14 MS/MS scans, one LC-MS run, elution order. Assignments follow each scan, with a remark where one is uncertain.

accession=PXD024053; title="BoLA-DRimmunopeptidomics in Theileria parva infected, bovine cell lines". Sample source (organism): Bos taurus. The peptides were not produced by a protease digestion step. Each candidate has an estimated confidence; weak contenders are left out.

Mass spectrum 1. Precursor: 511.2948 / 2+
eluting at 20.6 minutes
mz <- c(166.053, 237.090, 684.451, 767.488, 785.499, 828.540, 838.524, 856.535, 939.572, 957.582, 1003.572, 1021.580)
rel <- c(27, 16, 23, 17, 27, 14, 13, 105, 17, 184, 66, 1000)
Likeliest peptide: AKRKTVTAM(+15.99)
Reliability: 0.90
Precursor error: +0.0 ppm; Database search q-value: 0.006
Annotation: 166.053 is y1; 237.090 is y2; 684.451 is b6; 785.499 is b7; 856.535 is b8; 767.488 is b7-H2O; 838.524 is b8-H2O; 828.540 is a8; 1021.580 is parent

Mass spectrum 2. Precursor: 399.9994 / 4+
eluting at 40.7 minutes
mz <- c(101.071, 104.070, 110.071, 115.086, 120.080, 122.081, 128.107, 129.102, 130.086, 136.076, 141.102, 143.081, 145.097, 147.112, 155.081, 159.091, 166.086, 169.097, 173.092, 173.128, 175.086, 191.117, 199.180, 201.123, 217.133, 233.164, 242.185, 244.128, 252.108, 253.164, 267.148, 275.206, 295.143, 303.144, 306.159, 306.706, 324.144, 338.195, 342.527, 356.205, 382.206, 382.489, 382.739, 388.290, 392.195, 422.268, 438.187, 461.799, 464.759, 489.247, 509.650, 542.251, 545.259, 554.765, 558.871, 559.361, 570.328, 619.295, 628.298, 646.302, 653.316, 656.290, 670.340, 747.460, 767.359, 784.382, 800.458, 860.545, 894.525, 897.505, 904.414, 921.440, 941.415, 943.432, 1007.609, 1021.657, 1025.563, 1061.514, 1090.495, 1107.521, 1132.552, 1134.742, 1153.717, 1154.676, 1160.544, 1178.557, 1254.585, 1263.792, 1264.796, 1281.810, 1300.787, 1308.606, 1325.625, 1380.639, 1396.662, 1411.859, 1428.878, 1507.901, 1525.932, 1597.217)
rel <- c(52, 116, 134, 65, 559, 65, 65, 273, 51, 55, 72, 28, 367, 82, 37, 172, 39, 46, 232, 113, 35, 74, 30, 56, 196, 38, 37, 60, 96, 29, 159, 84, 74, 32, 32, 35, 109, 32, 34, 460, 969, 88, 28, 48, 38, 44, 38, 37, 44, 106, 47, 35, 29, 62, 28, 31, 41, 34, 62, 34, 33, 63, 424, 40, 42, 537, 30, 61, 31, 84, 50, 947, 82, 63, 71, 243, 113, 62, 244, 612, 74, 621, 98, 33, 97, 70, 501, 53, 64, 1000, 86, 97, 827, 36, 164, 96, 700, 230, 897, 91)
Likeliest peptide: APFFIVRHQLLKK
Reliability: 0.99
Precursor error: +1.3 ppm; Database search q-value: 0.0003
Annotation: 147.112 is y1; 275.206 is y2; 388.290 is y3; 461.799 is y7^2; 1021.657 is y8; 1134.742 is y9; 1281.810 is y10; 1428.878 is y11; 1525.932 is y12; 169.097 is b2; 129.102 is y1-H2O; 130.086 is y1-NH3; 306.706 is y5-NH3^2; 559.361 is y9-NH3^2; 1411.859 is y11-NH3; 141.102 is a2; 392.195 is PFF internal; 101.071 is imm(Q); 110.071 is imm(H); 120.080 is imm(F)

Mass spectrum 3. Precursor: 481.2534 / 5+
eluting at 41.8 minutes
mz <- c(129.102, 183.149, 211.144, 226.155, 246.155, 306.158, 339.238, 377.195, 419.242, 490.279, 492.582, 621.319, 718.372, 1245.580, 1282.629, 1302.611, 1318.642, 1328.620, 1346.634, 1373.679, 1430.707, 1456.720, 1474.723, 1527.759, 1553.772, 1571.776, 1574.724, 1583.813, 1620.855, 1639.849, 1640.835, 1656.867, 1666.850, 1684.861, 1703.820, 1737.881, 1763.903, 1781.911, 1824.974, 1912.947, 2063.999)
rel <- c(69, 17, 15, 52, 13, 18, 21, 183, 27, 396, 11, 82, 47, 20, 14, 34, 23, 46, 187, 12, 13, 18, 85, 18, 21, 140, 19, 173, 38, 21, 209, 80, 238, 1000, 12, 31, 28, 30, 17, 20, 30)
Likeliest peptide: LPKPAKPM(+15.99)SQMRMATPMLMRA
Reliability: 0.40
Alternatives: LPKPAKPMSQM(+15.99)RMATPMLMRA (prob. 0.30); LPKPAKPMSQMRM(+15.99)ATPMLMRA (prob. 0.20)
Too few site-determining ions to place the modification firmly.
Annotation (top candidate): 246.155 is y2; 377.195 is y3; 490.279 is y4; 621.319 is y5; 718.372 is y6; 2063.999 is y18; 211.144 is b2; 339.238 is b3; 1583.813 is b14; 1684.861 is b15; 1781.911 is b16; 1912.947 is b17; 1703.820 is y15-CH4SO; 1666.850 is b15-H2O; 1763.903 is b16-H2O; 183.149 is a2; 1656.867 is a15; 226.155 is PK internal

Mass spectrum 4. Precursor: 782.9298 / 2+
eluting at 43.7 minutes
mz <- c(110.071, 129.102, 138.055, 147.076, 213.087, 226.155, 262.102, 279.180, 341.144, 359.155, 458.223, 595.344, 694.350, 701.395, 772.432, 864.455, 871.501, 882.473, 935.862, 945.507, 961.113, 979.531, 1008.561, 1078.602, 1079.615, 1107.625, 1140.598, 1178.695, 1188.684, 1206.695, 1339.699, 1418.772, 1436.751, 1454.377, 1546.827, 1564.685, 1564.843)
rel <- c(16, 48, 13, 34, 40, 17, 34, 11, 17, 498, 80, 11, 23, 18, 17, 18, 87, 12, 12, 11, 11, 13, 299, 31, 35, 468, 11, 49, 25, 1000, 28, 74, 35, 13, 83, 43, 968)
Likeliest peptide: KPAQYIAVHVVPDQ
Reliability: 0.99
Precursor error: +2.6 ppm; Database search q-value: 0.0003
Annotation: 147.076 is y1; 262.102 is y2; 359.155 is y3; 458.223 is y4; 694.350 is y6; 864.455 is y8; 1140.598 is y10; 1339.699 is y12; 1436.751 is y13; 226.155 is b2; 701.395 is b6; 772.432 is b7; 871.501 is b8; 1008.561 is b9; 1107.625 is b10; 1206.695 is b11; 1418.772 is b13; 341.144 is y3-H2O; 279.180 is b3-H2O; 1188.684 is b11-H2O; 595.344 is b11-NH3^2; 1178.695 is a11; 1564.843 is parent; 213.087 is PD internal; 110.071 is imm(H)

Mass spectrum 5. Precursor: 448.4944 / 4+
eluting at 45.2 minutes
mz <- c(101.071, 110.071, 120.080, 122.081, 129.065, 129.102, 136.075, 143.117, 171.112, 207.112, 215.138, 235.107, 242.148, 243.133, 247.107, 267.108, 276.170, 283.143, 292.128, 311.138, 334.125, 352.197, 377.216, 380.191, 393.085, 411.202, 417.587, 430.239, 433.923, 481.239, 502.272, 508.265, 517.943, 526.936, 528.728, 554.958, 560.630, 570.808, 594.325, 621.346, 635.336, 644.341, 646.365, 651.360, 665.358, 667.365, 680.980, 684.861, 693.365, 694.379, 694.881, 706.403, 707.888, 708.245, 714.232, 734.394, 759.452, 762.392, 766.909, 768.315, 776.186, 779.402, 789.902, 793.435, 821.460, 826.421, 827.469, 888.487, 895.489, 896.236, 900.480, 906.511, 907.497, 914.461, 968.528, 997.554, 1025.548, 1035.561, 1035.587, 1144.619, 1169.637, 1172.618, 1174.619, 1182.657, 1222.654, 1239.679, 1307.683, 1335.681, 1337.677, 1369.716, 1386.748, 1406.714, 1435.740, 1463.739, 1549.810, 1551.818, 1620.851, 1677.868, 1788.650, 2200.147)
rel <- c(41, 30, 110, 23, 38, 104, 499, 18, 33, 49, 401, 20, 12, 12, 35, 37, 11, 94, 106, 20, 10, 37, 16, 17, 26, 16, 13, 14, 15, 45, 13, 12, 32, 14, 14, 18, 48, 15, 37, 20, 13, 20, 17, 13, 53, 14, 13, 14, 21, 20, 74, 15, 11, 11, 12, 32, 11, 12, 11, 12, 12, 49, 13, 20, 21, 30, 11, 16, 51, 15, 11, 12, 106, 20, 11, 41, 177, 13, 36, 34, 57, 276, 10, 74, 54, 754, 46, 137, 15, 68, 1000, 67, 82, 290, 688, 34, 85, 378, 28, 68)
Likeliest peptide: IGAYFGFKKNAIEHPV
Reliability: 0.99
Precursor error: -1.7 ppm; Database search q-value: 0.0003
Annotation: 215.138 is y2; 352.197 is y3; 481.239 is y4; 594.325 is y5; 665.358 is y6; 779.402 is y7; 907.497 is y8; 1035.587 is y9; 1182.657 is y10; 1239.679 is y11; 1386.748 is y12; 1549.810 is y13; 1620.851 is y14; 1677.868 is y15; 171.112 is b2; 242.148 is b3; 1222.654 is y11-NH3; 1369.716 is y12-NH3; 143.117 is a2; 101.071 is GA-CO internal; 129.065 is GA internal; 207.112 is AY-CO internal; 235.107 is AY internal; 243.133 is IE internal; 267.108 is EH internal; 276.170 is FK internal; 283.143 is YF-CO internal; 292.128 is GAY internal; 311.138 is YF internal; 380.191 is IEH internal; 110.071 is imm(H); 120.080 is imm(F); 136.075 is imm(Y)

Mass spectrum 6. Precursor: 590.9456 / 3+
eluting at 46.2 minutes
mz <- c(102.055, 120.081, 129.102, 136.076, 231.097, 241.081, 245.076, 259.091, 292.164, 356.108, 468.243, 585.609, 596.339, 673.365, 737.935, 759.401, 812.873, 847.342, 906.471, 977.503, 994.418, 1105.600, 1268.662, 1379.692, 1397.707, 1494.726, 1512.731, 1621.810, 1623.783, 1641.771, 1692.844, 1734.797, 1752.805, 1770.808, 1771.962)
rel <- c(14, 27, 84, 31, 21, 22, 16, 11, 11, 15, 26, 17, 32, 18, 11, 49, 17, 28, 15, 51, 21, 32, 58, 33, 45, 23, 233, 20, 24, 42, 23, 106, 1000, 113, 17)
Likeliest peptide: EEDEYKAFYKSFSK
Reliability: 0.99
Precursor error: +0.1 ppm; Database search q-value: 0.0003
Annotation: 468.243 is y4; 596.339 is y5; 759.401 is y6; 906.471 is y7; 977.503 is y8; 1105.600 is y9; 1268.662 is y10; 1397.707 is y11; 1512.731 is y12; 1641.771 is y13; 259.091 is b2; 129.102 is y1-H2O; 1379.692 is y11-H2O; 1494.726 is y12-H2O; 241.081 is b2-H2O; 356.108 is b3-H2O; 847.342 is b7-H2O; 994.418 is b8-H2O; 102.055 is a1; 231.097 is a2; 1770.808 is parent; 120.081 is imm(F); 136.076 is imm(Y)

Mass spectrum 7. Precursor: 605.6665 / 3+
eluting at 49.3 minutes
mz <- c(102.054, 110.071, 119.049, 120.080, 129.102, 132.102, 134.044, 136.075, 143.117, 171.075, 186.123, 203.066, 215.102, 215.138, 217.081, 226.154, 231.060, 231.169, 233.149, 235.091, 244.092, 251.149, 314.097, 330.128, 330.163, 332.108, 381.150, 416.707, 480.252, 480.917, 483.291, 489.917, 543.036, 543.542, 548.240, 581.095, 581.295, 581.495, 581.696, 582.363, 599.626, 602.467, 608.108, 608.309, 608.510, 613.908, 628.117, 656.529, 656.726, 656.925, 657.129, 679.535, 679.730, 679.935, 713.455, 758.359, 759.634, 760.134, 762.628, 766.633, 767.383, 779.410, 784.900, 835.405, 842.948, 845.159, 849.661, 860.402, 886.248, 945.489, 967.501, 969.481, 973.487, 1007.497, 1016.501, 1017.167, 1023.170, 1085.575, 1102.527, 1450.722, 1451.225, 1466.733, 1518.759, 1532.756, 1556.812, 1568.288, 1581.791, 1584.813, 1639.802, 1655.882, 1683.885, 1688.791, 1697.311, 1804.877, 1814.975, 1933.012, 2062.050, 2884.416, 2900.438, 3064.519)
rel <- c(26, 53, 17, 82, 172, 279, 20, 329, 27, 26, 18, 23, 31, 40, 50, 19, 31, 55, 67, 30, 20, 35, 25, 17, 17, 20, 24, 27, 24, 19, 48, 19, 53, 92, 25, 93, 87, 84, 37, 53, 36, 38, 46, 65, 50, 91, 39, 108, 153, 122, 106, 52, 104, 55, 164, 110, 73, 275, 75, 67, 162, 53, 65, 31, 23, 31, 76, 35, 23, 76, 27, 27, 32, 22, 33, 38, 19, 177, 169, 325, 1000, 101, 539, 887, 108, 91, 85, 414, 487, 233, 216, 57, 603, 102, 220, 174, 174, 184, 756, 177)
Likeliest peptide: NEHGKFFIEPKTGVVL
Reliability: 0.90
Precursor error: +2.8 ppm; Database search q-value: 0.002
Annotation: 132.102 is y1; 231.169 is y2; 713.455 is y7; 244.092 is b2; 381.150 is b3; 860.402 is b7; 973.487 is b8; 1102.527 is b9; 1584.813 is b14; 1683.885 is b15; 945.489 is a8; 1556.812 is a14; 1655.882 is a15; 1814.975 is parent; 102.054 is imm(E); 110.071 is imm(H); 120.080 is imm(F)

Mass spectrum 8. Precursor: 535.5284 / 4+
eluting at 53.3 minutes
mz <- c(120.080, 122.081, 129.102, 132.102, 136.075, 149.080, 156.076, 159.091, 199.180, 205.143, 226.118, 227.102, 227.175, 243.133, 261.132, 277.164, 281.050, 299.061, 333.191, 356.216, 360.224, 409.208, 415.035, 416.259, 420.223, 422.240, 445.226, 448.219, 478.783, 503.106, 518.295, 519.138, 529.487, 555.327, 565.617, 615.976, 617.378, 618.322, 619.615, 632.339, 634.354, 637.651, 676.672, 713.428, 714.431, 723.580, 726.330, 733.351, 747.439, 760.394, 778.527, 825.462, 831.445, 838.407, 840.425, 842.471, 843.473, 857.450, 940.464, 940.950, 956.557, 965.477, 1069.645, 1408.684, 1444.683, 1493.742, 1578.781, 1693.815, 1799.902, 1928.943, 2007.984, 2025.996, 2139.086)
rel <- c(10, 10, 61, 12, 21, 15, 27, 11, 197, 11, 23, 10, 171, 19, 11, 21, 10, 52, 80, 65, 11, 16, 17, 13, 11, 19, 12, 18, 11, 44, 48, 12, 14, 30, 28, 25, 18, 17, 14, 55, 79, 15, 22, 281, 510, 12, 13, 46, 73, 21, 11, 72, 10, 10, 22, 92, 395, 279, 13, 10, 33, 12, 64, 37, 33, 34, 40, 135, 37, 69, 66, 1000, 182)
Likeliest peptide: LPENLKHLKDSMDGLDWK
Reliability: 0.99
Precursor error: +0.7 ppm; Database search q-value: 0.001
Annotation: 333.191 is y2; 448.219 is y3; 618.322 is y5; 733.351 is y6; 1444.683 is y12; 1799.902 is y15; 1928.943 is y16; 2025.996 is y17; 1578.781 is b14; 129.102 is y1-H2O; 2007.984 is y17-H2O; 2139.086 is parent; 159.091 is imm(W)

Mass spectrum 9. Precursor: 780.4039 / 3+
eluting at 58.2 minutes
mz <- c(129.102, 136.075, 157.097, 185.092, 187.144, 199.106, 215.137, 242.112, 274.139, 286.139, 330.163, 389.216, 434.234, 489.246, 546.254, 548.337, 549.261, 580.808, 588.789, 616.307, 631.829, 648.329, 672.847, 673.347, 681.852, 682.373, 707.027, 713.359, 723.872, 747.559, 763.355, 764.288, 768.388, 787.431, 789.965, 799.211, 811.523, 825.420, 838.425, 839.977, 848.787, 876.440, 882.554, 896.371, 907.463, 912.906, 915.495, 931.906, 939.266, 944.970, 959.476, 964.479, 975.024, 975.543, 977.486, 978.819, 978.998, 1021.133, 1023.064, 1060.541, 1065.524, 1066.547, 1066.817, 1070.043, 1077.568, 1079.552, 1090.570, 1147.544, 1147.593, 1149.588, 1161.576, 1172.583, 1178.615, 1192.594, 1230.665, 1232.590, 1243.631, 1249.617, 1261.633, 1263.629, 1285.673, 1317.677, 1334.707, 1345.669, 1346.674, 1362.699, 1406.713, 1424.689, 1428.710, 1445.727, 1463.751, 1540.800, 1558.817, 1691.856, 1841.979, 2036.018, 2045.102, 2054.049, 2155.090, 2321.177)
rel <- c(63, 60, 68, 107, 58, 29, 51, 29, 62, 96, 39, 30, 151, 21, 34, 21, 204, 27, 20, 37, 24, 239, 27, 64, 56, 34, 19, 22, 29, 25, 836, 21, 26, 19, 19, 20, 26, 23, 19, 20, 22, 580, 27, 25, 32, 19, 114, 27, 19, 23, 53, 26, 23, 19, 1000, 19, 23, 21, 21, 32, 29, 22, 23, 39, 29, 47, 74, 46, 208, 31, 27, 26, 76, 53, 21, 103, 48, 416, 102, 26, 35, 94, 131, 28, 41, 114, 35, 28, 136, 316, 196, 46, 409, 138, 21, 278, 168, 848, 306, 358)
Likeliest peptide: SPTPYKIQYNGLTLDVDGRTT
Reliability: 0.99
Precursor error: +4.0 ppm; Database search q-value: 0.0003
Annotation: 434.234 is y4; 549.261 is y5; 648.329 is y6; 763.355 is y7; 876.440 is y8; 977.486 is y9; 489.246 is y9^2; 1090.570 is y10; 1147.593 is y11; 1261.633 is y12; 1424.689 is y13; 978.998 is y17^2; 2054.049 is y18; 2155.090 is y19; 185.092 is b2; 286.139 is b3; 546.254 is b5; 787.431 is b7; 915.495 is b8; 1192.594 is b10; 1249.617 is b11; 1362.699 is b12; 681.852 is b12^2; 1463.751 is b13; 1691.856 is b15; 959.476 is y9-H2O; 1243.631 is y12-H2O; 1060.541 is b9-H2O; 1232.590 is b11-NH3; 616.307 is b11-H2O^2; 1345.669 is b12-NH3; 672.847 is b12-H2O^2; 673.347 is b12-NH3^2; 1445.727 is b13-H2O; 1558.817 is b14-H2O; 944.970 is b17-NH3^2; 157.097 is a2; 1334.707 is a12; 187.144 is LT-CO internal; 199.106 is PT internal; 215.137 is LT internal; 330.163 is TLD internal; 389.216 is PYK internal; 136.075 is imm(Y); 1346.674 is b12-NH3 isotope

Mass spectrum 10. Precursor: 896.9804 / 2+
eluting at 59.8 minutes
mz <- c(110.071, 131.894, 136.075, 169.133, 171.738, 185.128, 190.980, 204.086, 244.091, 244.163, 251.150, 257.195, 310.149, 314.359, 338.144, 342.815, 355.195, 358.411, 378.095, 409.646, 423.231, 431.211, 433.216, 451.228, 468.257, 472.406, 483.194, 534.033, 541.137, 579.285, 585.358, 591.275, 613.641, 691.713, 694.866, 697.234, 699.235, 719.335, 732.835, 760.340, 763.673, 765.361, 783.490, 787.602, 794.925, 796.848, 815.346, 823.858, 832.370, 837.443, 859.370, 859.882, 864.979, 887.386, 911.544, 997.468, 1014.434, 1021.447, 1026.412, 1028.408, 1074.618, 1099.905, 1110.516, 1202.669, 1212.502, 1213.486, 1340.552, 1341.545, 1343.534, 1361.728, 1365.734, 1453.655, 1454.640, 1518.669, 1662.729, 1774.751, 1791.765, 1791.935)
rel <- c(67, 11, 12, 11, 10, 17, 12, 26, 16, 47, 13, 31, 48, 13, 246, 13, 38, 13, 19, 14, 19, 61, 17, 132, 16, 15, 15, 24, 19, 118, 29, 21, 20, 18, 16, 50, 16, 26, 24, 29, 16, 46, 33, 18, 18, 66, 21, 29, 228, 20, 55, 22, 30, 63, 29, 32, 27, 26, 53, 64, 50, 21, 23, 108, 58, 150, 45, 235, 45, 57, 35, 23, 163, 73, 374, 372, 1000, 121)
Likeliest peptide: LADQYQYQVVLVEPK
Reliability: 0.90
Precursor error: +3.1 ppm; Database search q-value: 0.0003
Annotation: 244.163 is y2; 585.358 is y5; 783.490 is y7; 911.544 is y8; 1074.618 is y9; 1202.669 is y10; 1365.734 is y11; 185.128 is b2; 591.275 is b5; 719.335 is b6; 355.195 is y3-H2O; 136.075 is imm(Y)

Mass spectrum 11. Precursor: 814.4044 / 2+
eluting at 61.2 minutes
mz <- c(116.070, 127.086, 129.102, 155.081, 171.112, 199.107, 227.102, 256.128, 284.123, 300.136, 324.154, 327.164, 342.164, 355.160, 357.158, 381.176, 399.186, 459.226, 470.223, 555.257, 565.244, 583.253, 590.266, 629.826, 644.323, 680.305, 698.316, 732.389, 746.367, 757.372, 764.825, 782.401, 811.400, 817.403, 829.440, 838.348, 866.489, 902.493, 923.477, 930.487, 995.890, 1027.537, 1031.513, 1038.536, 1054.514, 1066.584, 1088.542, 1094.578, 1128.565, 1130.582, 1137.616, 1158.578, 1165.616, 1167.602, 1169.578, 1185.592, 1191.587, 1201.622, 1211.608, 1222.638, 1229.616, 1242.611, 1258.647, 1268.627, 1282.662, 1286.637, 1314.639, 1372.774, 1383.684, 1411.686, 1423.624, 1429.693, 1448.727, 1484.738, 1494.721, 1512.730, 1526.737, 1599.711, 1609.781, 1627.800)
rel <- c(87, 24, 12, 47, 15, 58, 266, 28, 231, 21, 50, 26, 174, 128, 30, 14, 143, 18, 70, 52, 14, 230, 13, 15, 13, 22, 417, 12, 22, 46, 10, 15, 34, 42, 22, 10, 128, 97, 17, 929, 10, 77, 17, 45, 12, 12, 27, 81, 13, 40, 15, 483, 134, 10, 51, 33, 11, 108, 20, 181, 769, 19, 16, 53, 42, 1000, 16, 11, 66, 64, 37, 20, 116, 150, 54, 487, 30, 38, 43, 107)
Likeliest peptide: TPM(+15.99)LMRALPMAGPEP
Reliability: 0.99
Precursor error: +0.6 ppm; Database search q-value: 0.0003
Annotation: 116.070 is y1; 342.164 is y3; 399.186 is y4; 470.223 is y5; 698.316 is y7; 811.400 is y8; 1038.536 is y10; 1169.578 is y11; 1282.662 is y12; 1429.693 is y13; 1526.737 is y14; 199.107 is b2; 459.226 is b4; 590.266 is b5; 746.367 is b6; 817.403 is b7; 930.487 is b8; 1027.537 is b9; 1158.578 is b10; 1229.616 is b11; 1286.637 is b12; 1383.684 is b13; 1512.730 is b14; 227.102 is y2-H2O; 324.154 is y3-H2O; 381.176 is y4-H2O; 583.253 is y6-H2O; 680.305 is y7-H2O; 1411.686 is y13-H2O; 866.489 is b8-CH4SO; 1094.578 is b10-CH4SO; 1165.616 is b11-CH4SO; 1211.608 is b11-H2O; 1222.638 is b12-CH4SO; 1268.627 is b12-H2O; 1448.727 is b14-CH4SO; 1494.721 is b14-H2O; 171.112 is a2; 902.493 is a8; 1130.582 is a10; 1201.622 is a11; 1258.647 is a12; 1484.738 is a14; 782.401 is parent-CH4SO^2; 1627.800 is parent; 127.086 is GP-CO internal; 155.081 is GP internal; 284.123 is GPE internal; 300.136 is PMA internal; 355.160 is AGPE internal; 357.158 is PMAG internal

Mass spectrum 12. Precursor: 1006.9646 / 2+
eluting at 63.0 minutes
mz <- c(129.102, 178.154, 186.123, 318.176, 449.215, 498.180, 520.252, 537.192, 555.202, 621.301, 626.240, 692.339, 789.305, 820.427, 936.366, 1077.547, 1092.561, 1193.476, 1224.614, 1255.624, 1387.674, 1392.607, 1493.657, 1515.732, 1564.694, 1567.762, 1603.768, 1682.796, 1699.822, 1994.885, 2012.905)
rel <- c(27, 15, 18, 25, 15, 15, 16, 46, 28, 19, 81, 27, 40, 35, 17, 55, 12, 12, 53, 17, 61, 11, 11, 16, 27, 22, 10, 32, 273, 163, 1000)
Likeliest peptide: (-17.03)-QSDPSGAYFAWKATAMGKN
Reliability: 0.99
Precursor error: +2.4 ppm; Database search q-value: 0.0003
Annotation: 318.176 is y3; 449.215 is y4; 520.252 is y5; 621.301 is y6; 692.339 is y7; 820.427 is y8; 1077.547 is y10; 1224.614 is y11; 1387.674 is y12; 1515.732 is y14; 1699.822 is y16; 498.180 is b5; 555.202 is b6; 626.240 is b7; 789.305 is b8; 936.366 is b9; 1193.476 is b11; 1392.607 is b13; 1493.657 is b14; 1564.694 is b15; 1682.796 is y16-NH3; 537.192 is b6-H2O; 2012.905 is parent; 186.123 is GK internal

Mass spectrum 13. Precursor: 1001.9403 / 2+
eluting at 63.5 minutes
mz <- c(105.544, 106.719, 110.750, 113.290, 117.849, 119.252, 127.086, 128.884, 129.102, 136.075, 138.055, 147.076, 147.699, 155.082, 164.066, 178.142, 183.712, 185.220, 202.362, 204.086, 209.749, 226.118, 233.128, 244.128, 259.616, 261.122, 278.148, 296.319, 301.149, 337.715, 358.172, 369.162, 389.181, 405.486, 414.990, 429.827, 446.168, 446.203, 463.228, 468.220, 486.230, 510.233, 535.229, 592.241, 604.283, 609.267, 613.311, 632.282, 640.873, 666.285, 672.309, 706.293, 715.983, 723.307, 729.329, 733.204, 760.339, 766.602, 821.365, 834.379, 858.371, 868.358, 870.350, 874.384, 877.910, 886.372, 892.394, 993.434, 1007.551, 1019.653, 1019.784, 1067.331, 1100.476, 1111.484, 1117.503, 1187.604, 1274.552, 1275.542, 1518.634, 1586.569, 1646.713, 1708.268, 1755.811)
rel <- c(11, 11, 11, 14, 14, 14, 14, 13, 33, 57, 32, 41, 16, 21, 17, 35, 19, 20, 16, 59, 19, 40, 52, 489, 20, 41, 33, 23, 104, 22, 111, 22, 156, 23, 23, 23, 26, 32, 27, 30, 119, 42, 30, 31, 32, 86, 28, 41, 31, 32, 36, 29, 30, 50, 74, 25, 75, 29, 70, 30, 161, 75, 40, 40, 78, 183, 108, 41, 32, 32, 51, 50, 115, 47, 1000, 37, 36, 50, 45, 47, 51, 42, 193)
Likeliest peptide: GGYPYQGYPQYGWQGGPQ
Reliability: 0.99
Precursor error: +0.7 ppm; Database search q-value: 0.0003
Annotation: 147.076 is y1; 244.128 is y2; 301.149 is y3; 358.172 is y4; 486.230 is y5; 672.309 is y6; 729.329 is y7; 892.394 is y8; 1117.503 is y10; 666.285 is b6; 723.307 is b7; 886.372 is b8; 1111.484 is b10; 1274.552 is b11; 226.118 is y2-H2O; 1100.476 is y10-NH3; 868.358 is b8-H2O; 858.371 is a8; 993.434 is parent-NH3^2; 127.086 is GP-CO internal; 155.082 is GP internal; 233.128 is YP-CO internal; 261.122 is YP internal; 389.181 is PYQ internal; 446.203 is PYQG internal; 535.229 is QYGW internal; 609.267 is PYQGY internal; 632.282 is PQYGW internal; 760.339 is PQYGWQ internal; 136.075 is imm(Y)

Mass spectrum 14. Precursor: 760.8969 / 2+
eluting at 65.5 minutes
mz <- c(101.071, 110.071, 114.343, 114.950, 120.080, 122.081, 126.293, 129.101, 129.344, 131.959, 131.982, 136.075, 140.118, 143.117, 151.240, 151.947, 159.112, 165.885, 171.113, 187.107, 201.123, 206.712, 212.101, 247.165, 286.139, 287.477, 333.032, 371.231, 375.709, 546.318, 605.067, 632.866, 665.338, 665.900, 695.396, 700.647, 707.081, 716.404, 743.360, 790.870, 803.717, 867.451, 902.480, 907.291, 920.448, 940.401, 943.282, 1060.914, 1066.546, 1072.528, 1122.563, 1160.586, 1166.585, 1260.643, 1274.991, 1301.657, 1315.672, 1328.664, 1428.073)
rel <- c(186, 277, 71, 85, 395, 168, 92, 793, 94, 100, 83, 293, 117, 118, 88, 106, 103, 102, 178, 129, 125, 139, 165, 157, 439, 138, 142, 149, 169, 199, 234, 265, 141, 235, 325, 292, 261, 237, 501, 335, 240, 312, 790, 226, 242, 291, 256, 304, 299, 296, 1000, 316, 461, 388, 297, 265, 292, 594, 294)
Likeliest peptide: VADLGYWARQVSVG
Reliability: 0.90
Precursor error: +0.6 ppm; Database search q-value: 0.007
Annotation: 716.404 is y7; 902.480 is y8; 1122.563 is y10; 171.113 is b2; 286.139 is b3; 1160.586 is b10; 1328.664 is b12-H2O; 665.338 is b12-NH3^2; 143.117 is a2; 101.071 is imm(Q); 136.075 is imm(Y)